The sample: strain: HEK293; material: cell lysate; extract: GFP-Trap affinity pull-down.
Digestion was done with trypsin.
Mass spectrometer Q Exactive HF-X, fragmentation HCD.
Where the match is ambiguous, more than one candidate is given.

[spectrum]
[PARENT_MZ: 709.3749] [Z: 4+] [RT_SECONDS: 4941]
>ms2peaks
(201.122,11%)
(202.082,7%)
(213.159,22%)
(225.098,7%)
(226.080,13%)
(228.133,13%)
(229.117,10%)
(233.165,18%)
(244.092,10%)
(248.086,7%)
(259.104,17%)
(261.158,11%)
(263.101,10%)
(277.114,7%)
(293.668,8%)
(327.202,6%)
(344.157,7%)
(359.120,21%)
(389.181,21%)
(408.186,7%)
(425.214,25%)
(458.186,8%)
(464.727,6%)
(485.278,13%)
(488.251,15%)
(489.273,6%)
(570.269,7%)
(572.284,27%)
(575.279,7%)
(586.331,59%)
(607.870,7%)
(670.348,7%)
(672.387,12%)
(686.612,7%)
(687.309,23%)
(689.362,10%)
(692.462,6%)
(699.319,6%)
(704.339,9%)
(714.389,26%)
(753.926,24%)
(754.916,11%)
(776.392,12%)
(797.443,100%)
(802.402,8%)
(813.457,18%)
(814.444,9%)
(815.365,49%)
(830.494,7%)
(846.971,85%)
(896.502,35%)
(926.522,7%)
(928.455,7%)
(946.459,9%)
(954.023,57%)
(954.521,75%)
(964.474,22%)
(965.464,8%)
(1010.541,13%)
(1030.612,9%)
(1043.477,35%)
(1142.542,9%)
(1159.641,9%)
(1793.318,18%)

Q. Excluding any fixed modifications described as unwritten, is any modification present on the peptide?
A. No modifications to list.

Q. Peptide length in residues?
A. Peptide length = 24 residues.

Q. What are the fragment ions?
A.
- y10++, 607.870
- y11++ +E, 672.387
- y12++ +Y, 753.926
- y13++ +S, 797.443
- y14++ +V, 846.971
- y15++ +V, 896.502
- y16++ +D, 954.023
- b2 +HS, 225.098
- b4 +SI, 425.214
- b5 +F, 572.284
- b6 +D, 687.309
- b6++, 344.157
- b7 +Q, 815.365
- b7++, 408.186
- b8 +L, 928.455
- b8++, 464.727
- b9 +D, 1043.477
- b10 +V, 1142.542
- b17-H2O++, 965.464
- int. SI, 201.122
- int. LD, 229.117
- int. IF-CO, 233.165
- int. DQ, 244.092
- int. IF, 261.158
- int. FD, 263.101
- y16++ M+1, 954.521

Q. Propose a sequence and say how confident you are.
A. HSSIFDQLDVVSYEEVVRLPAFKR (secure, 99%)

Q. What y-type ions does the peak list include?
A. y10, y11, y12, y13, y14, y15 and y16.

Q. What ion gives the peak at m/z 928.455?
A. The ion observed at m/z 928.455 is b8. It represents the first 8 residues (HSSIFDQL), charge 1+.

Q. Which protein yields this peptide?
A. 55 kDa erythrocyte membrane protein (MPP1, Q00013), residues 259 to 282.